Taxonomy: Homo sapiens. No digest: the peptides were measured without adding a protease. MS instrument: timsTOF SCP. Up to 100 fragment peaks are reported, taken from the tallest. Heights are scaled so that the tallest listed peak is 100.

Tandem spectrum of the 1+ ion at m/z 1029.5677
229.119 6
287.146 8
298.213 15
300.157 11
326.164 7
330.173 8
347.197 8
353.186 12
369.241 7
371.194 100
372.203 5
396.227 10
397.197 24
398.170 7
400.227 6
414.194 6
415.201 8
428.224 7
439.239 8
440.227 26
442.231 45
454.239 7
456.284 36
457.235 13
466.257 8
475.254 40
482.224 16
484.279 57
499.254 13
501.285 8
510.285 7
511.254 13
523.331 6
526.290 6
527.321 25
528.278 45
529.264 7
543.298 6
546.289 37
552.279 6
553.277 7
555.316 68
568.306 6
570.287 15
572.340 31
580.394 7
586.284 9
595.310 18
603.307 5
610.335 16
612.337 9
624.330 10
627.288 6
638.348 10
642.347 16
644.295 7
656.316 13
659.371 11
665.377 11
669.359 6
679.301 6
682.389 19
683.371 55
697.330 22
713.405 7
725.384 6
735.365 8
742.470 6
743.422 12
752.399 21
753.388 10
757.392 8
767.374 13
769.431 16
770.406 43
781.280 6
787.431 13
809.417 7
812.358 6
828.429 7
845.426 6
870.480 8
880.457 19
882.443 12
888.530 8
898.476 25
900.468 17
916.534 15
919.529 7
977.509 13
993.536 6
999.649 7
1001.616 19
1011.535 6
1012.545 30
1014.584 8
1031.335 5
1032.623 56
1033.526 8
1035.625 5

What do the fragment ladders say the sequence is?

Precursor m/z 1029.5677, charge 1+, neutral mass 1028.560 Da.

Reading the y ions from the C-terminus, with water plus a proton (19.018) as the start:
y ion 347.197: +328.179 = a gap (residues unknown)
y ion 475.254: +128.057 = Q
y ion 546.289: +71.035 = A
y ion 659.371: +113.082 = L/I
y ion 845.426: +186.055 = a gap that could be A + D, or E + G
From the final y ion to the full peptide (MH+): 184.14 = a gap (residues unknown)

b series, reading in from the N-terminus, initial value a proton (1.007):
b ion 371.194: +370.187 = a gap (residues unknown)
b ion 484.279: +113.085 = L/I
b ion 555.316: +71.037 = A
b ion 683.371: +128.055 = Q
b ion 770.406: +87.035 = S
b ion 898.476: +128.070 = Q
From the final b ion to the full peptide (MH+, water subtracted): 113.08 = L/I

Putting the steps together: <184.14><186.055>LAQSQL. This is not a full sequence. Mass does not tell L from I, so L stands for either.

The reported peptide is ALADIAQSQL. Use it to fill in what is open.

AL weighs 184.121, for the gap of 184.14.
AD weighs 186.064, for the gap of 186.055.
Total: 1028.550 Da calculated, 1028.560 Da from the precursor.

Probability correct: 0.99
Ion assignments:
229.12	DI internal
300.16	LAD internal
347.20	y3
371.19	b4
372.20	b4+i
400.23	IAQS internal
415.20	AQSQ internal
456.28	a5
457.24	y4-18
475.25	y4
484.28	b5
527.32	a6
528.28	y5-18
529.26	y5-17
546.29	y5
555.32	b6
642.35	y6-17
659.37	y6
683.37	b7
752.40	b8-18
753.39	b8-17
770.41	b8
845.43	y8
870.48	a9
880.46	b9-18
898.48	b9
1011.54	prec-18
1012.55	prec-17